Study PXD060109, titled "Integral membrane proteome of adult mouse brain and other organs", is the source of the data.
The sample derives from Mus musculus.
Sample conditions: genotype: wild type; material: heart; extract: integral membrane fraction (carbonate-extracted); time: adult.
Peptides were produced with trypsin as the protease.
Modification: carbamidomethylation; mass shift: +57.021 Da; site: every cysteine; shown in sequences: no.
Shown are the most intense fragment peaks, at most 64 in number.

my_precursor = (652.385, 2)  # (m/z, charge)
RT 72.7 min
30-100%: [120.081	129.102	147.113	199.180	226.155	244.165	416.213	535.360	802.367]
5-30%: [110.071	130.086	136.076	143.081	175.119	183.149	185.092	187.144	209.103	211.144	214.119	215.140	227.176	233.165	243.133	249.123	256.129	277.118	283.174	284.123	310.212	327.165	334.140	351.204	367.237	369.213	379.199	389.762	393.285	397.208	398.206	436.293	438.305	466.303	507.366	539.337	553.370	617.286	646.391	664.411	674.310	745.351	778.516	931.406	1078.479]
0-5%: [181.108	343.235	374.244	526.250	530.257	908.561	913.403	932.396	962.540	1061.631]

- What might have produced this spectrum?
  [Gln->pyro-Glu]-QATLEPKPIVPK, 0.99

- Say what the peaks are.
  - y1, 147.113
- y2, 244.165
- y3, 343.235
- y5, 553.370
- y7, 778.516
- y7^2+, 389.762
- b3, 284.123
- b4, 397.208
- b5, 526.250
- y1-18, 129.102
- y1-17, 130.086
- y2-18, 226.155
- y4-18, 438.305
- b4-18, 379.199
- b8-17^2+, 416.213
- a3, 256.129
- a4, 369.213
- int(PIV), 310.212
- int(PKPI), 436.293
- int(PKPIV), 535.360

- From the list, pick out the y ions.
  y1, y2, y3, y5 and y7.

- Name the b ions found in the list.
  b3, b4 and b5.

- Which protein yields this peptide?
  Junctophilin-2 (Jph2, Q9ET78), residues 619 to 630.